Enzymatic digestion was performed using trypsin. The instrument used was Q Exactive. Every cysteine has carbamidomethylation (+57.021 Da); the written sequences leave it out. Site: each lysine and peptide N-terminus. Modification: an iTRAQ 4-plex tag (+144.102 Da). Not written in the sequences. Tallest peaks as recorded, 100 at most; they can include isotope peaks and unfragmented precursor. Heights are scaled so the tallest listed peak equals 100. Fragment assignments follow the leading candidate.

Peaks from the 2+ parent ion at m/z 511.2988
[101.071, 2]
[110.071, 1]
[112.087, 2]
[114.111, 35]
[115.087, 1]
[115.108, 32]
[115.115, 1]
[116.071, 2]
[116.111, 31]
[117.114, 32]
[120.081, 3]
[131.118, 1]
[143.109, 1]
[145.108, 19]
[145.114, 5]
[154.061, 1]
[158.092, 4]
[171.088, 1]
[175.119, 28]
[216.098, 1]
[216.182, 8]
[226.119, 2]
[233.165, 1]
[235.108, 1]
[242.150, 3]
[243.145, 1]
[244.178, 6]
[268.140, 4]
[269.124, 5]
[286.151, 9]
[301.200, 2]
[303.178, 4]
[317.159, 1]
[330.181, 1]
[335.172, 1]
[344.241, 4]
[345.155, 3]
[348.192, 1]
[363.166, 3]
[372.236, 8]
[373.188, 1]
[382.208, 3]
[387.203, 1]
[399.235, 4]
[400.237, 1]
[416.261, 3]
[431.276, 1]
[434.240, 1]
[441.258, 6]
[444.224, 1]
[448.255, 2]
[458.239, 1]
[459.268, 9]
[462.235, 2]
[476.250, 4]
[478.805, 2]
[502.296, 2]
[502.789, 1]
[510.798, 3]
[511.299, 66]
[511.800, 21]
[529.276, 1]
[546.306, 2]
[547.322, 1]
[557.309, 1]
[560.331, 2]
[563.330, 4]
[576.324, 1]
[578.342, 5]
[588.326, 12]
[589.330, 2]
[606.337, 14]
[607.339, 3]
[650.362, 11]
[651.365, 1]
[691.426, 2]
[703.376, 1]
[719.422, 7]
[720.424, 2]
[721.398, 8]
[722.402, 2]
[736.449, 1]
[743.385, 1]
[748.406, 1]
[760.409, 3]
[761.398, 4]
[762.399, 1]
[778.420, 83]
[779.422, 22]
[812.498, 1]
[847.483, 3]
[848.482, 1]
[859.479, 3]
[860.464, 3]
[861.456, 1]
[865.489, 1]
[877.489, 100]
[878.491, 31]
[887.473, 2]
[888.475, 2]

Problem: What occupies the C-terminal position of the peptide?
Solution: Arginine (R)

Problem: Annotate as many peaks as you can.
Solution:
101.07	Imm-Q
112.09	Imm-R-NH3
114.11	reporter ion
115.11	reporter ion
115.12	reporter ion
116.11	reporter ion
117.11	reporter ion
120.08	Imm-F
145.11	whole tag
158.09	y1-NH3
175.12	y1
216.10	internal GAS
216.18	a1
235.11	internal SF
242.15	internal LQ
244.18	b1
286.15	y2-NH3
301.20	b2
303.18	y2
330.18	internal SFL-H2O
344.24	a3
348.19	internal SFL
363.17	internal GASF
372.24	b3
399.24	y3-NH3
400.24	y3-NH3 isotope
416.26	y3
431.28	a4
441.26	b4-H2O
459.27	b4
476.25	internal SFLQ
502.30	p-H2O++
502.79	p-NH3++
511.30	p++
511.80	p++ isotope
546.31	y4-NH3
563.33	y4
578.34	a5
588.33	b5-H2O
589.33	b5-H2O isotope
606.34	b5
607.34	b5 isotope
650.36	y5
651.37	y5 isotope
691.43	a6
719.42	b6
720.42	b6 isotope
721.40	y6
722.40	y6 isotope
760.41	y7-H2O
761.40	y7-NH3
762.40	y7-NH3 isotope
778.42	y7
779.42	y7 isotope
847.48	b7
848.48	b7 isotope

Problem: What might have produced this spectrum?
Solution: VGASFLQR
ID confidence: 99%

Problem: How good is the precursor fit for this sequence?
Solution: By calculation the m/z is 511.2992, which means an error of -0.7 ppm.